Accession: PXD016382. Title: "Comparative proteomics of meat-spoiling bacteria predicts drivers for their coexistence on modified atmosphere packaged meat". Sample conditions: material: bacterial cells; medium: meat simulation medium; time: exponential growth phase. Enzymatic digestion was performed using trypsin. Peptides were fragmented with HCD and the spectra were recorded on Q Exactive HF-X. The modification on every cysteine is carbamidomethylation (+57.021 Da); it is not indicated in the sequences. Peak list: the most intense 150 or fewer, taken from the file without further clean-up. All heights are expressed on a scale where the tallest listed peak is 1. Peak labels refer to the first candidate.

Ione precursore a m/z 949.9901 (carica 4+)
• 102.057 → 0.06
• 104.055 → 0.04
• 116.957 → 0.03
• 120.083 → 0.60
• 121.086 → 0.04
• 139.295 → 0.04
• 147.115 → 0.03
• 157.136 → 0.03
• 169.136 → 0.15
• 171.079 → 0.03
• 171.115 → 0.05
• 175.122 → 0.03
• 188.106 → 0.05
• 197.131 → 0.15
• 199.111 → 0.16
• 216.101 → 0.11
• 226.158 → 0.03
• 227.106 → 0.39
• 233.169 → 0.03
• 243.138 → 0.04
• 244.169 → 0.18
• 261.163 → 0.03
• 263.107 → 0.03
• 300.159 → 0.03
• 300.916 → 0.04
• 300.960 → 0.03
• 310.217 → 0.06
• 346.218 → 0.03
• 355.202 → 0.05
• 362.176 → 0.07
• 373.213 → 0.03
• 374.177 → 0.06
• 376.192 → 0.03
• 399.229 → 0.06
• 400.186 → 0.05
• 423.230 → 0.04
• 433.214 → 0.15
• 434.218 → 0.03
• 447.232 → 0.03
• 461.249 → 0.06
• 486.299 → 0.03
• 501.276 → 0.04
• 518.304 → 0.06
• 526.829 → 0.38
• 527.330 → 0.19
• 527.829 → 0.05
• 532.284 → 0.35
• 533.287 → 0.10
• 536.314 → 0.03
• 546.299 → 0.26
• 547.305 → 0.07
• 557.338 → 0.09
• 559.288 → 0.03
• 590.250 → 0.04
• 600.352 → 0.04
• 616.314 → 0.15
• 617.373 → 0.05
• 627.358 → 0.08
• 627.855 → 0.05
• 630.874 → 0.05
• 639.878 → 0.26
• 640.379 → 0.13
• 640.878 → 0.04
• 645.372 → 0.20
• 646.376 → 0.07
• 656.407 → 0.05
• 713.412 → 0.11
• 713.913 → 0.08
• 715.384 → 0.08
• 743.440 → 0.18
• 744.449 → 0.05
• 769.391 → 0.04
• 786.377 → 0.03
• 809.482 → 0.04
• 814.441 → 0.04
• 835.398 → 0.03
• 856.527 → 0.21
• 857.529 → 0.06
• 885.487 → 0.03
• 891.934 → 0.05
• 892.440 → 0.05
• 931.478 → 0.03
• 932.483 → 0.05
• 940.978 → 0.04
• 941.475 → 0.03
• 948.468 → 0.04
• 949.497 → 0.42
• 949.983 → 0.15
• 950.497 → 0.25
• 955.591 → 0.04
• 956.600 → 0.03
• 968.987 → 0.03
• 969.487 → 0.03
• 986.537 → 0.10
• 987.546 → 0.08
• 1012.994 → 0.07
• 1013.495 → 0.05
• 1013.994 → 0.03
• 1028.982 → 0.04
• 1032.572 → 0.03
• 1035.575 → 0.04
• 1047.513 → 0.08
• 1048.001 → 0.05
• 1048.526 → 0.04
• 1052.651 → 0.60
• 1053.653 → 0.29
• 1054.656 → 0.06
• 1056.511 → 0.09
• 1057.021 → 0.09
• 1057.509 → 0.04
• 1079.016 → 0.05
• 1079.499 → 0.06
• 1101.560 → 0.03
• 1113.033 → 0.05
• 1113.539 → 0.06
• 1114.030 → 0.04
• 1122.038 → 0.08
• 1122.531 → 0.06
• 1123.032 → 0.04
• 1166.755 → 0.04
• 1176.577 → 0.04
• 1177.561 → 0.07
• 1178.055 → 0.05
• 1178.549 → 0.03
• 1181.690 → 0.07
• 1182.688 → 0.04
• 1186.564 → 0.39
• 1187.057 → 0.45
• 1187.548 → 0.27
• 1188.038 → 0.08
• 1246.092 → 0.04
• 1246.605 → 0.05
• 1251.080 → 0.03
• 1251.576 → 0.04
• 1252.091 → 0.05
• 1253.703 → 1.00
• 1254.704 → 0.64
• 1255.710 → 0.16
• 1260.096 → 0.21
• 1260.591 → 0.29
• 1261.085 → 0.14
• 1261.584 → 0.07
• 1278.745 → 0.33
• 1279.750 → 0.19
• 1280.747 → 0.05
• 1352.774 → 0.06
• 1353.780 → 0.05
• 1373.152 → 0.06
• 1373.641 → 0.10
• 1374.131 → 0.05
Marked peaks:
* 102.057 = Imm-E
* 104.055 = Imm-M
* 120.083 = Imm-F
* 121.086 = Imm-F iso1
* 147.115 = y1
* 169.136 = int(PV-CO)
* 188.106 = a2
* 197.131 = int(PV)
* 199.111 = int(PE-CO)
* 216.101 = b2
* 226.158 = y2-H2O
* 227.106 = int(PE)
* 243.138 = int(LE)
* 244.169 = y2
* 310.217 = int(PVI)
* 355.202 = y3-H2O
* 373.213 = y3
* 374.177 = int(EFP)
* 400.186 = b4-H2O
* 423.230 = int(PEPV)
* 486.299 = y4
* 526.829 = y10(2+)
* 527.330 = y10(2+) iso1
* 527.829 = y10(2+) iso2
* 536.314 = int(PEPVI)
* 557.338 = y5
* 590.250 = b6
* 630.874 = y12-H2O(2+)
* 639.878 = y12(2+)
* 640.379 = y12(2+) iso1
* 640.878 = y12(2+) iso2
* 656.407 = y6
* 713.412 = y13(2+)
* 713.913 = y13(2+) iso1
* 743.440 = y7
* 744.449 = y7 iso1
* 786.377 = b8-H2O
* 835.398 = b15(2+)
* 856.527 = y8
* 857.529 = y8 iso1
* 891.934 = b16(2+)
* 892.440 = b16(2+) iso1
* 949.983 = parent(4+)
* 955.591 = y9
* 956.600 = y9 iso1
* 1012.994 = b18(2+)
* 1013.495 = b18(2+) iso1
* 1013.994 = b18(2+) iso2
* 1047.513 = b19-H2O(2+)
* 1048.001 = b19-NH3(2+)
* 1052.651 = y10
* 1053.653 = y10 iso1
* 1054.656 = y10 iso2
* 1056.511 = b19(2+)
* 1057.021 = b19(2+) iso1
* 1113.033 = b20-H2O(2+)
* 1113.539 = b20-H2O(2+) iso1
* 1122.038 = b20(2+)
* 1122.531 = b20(2+) iso1
* 1123.032 = b20(2+) iso2
* 1177.561 = b21-H2O(2+)
* 1178.055 = b21-H2O(2+) iso1
* 1178.549 = b21-H2O(2+) iso2
* 1181.690 = y11
* 1182.688 = y11 iso1
* 1186.564 = b21(2+)
* 1187.057 = b21(2+) iso1
* 1251.080 = b22-H2O(2+)
* 1251.576 = b22-H2O(2+) iso1
* 1260.096 = b22(2+)
* 1260.591 = b22(2+) iso1
* 1261.085 = b22(2+) iso2
* 1261.584 = b22(2+) iso3
* 1278.745 = y12
* 1279.750 = y12 iso1
* 1280.747 = y12 iso2
* 1373.152 = b24(2+)
Hits:
1. NTTTGDTLCDEKHPVILESMEFPEPVISVAIEPK (prob. 0.99)
Modifications: only the fixed ones
Monoisotopic mass: 3795.8587 Da
Mass error: +19.1 ppm
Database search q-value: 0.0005
Taxon: Brochothrix thermosphacta
Precursor neutral mass: 3795.931 Da
Order not shown by the fragments: N1-T2, T3-D6, T7-V15, L17-E18
Looks chimeric with: VAIDFVPGITAVVGPNGSGK (2+), giving b2 171.115, b4 399.229, b5 546.299, y6 559.288, y7 616.314, b6 645.372, y8 715.384, y10 885.487, y11 986.537, y14 1253.703, y15 1352.774